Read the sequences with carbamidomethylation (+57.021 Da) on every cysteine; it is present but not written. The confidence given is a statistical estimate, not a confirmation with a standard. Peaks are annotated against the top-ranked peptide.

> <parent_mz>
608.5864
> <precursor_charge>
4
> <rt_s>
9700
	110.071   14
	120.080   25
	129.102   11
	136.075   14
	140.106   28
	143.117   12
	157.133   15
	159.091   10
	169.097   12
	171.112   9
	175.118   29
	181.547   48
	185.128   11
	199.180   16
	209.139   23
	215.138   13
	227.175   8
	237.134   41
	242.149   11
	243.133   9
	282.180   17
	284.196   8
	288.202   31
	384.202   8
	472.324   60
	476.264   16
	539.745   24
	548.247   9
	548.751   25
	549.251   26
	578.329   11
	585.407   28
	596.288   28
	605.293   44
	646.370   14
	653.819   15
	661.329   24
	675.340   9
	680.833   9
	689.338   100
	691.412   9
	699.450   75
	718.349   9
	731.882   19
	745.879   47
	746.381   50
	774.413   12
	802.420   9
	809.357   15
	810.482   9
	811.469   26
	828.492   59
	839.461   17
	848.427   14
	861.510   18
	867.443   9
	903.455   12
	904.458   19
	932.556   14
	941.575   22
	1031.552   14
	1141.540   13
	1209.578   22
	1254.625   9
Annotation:
m/z 175.118: y1 +R
m/z 288.202: y2 +L
m/z 472.324: y3 +K[Propionyl]
m/z 585.407: y4 +L
m/z 699.450: y5 +N
m/z 828.492: y6 +E
m/z 941.575: y7 +L
m/z 237.134: b2 +HV
m/z 384.202: b3 +F
m/z 548.751: b10²⁺
m/z 1209.578: b11 +L
m/z 605.293: b11²⁺
m/z 653.819: b12²⁺ +P
m/z 689.338: b13²⁺ +A
m/z 745.879: b14²⁺ +L
m/z 802.420: b15²⁺ +L
m/z 810.482: y6-H2O
m/z 811.469: y6-NH3
m/z 539.745: b10-H2O²⁺
m/z 596.288: b11-H2O²⁺
m/z 209.139: a2
m/z 157.133: int(AL-CO)
m/z 169.097: int(PA)
m/z 185.128: int(AL)
m/z 199.180: int(LL-CO)
m/z 215.138: int(TL)
m/z 227.175: int(LL)
m/z 243.133: int(LE)
m/z 282.180: int(LPA)
m/z 110.071: imm. H
m/z 120.080: imm. F
m/z 159.091: imm. W
m/z 549.251: b10²⁺ isotope
m/z 746.381: b14²⁺ isotope
Best match: HVFWGSGSHTLPALLENLK[Propionyl]LR, 90%
Mods: propionylation on K19
Molecular formula: C113H175N31O29
Calculated mass: 2430.3172 Da
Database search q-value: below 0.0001
Source protein: Transferrin receptor protein 1 (TFRC, P02786)
Location: 699-719
Stretches of unproven order: H1-V2, W4-T10

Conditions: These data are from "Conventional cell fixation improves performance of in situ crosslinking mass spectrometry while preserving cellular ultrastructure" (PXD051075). The study's record names Escherichia coli and Homo sapiens. The sample: strain: A549; material: cells; treatment: 4% formaldehyde fixation; dose: 1 mM labeling reagent; time: 30 min labeling; medium: Ham's F-12K with 10% FBS. Protease: trypsin. The measurements used Orbitrap Eclipse as the mass spectrometer and HCD for fragmentation.